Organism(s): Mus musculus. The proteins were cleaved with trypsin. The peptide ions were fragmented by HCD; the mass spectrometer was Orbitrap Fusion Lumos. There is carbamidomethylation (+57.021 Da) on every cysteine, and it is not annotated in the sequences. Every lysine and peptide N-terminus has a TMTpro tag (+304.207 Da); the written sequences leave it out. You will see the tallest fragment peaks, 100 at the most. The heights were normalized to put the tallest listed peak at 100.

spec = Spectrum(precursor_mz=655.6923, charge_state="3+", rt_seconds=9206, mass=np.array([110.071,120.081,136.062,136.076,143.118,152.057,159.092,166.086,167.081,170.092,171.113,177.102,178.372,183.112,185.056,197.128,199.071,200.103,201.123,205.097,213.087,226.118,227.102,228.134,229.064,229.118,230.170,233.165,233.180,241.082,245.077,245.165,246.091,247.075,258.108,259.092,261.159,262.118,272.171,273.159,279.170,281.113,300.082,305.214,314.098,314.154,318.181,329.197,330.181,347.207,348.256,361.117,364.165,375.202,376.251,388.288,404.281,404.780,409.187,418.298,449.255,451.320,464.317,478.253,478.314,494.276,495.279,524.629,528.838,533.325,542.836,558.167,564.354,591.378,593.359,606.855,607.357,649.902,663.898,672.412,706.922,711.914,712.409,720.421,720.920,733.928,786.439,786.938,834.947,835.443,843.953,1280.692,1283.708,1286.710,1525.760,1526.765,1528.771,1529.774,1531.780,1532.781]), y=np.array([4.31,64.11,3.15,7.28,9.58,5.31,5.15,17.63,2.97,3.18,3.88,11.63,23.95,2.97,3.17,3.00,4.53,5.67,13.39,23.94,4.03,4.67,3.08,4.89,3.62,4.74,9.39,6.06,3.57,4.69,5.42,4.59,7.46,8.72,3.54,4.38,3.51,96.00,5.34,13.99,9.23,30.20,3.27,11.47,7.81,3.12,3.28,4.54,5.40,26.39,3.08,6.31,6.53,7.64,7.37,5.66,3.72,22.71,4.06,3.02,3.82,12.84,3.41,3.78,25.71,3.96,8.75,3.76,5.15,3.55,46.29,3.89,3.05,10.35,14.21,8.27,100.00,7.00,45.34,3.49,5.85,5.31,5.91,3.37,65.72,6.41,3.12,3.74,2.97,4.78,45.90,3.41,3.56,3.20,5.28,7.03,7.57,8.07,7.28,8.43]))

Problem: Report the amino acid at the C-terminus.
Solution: F (phenylalanine).

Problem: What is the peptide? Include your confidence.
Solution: {"AKFEELNMDLF": "high"}

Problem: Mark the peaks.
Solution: 607.357: b5++, 720.920: b7++, 120.081: imm(F), 542.836: b4++, 843.953: b9++, 663.898: b6++, 478.314: b3++, 404.780: b2++, 166.086: y1, 201.123: internal DL-CO, 305.214: cleaved tag, 279.170: y2, 247.075: internal MD, 246.091: internal NM, 376.251: b1, 361.117: internal NMD, 712.409: b7-NH3++, 711.914: b7-H2O++, 228.134: internal LN, 835.443: b9-NH3++, 229.118: internal DL, 241.082: internal EE-H2O, 259.092: internal EE, 786.938: b8++ 13C, 261.159: y2-H2O, 786.439: b8++, 348.256: a1, 834.947: b9-H2O++

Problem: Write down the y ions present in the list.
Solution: y1 and y2.

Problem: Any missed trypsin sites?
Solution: The chain stayed uncut after K2, which makes 1.